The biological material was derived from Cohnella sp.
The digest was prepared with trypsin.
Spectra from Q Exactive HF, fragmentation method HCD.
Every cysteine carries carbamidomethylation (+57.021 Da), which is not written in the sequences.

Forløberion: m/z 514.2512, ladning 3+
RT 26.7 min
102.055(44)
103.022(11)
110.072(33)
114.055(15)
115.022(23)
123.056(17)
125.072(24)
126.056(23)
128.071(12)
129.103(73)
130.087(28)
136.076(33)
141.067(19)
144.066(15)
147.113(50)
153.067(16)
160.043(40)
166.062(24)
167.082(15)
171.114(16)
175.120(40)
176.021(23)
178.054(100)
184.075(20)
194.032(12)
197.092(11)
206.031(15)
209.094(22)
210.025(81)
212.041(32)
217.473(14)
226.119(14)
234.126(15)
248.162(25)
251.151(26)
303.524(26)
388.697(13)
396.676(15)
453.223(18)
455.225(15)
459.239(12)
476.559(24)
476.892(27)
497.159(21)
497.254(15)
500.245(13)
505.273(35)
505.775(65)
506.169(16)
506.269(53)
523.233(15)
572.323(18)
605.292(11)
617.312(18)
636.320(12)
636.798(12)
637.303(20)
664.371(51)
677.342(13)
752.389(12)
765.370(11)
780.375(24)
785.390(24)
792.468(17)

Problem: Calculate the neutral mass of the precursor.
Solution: In daltons, 1539.732, from (m/z − 1.00728) × 3.

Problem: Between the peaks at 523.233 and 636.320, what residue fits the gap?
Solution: A difference of 113.087 is observed; it matches leucine or isoleucine (L/I), residue mass 113.084.

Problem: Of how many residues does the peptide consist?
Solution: Residues: 13.

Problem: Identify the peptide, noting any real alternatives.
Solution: IHQYPHELSGGM(+15.99)R
Match confidence: 99%

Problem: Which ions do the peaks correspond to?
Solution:
102.055 → imm E
175.120 → y1+
136.076 → imm Y
110.072 → imm H
476.892 → y12+++ isotope
251.151 → b2+
476.559 → y12+++
637.303 → y11-NH3++
572.323 → y6-CH4SO+
453.223 → b7++
153.067 → y2-NH3++
523.233 → y5+
500.245 → y9++
388.697 → b6++
636.798 → y11-H2O++
636.320 → y6+
459.239 → y5-CH4SO+
765.370 → y7+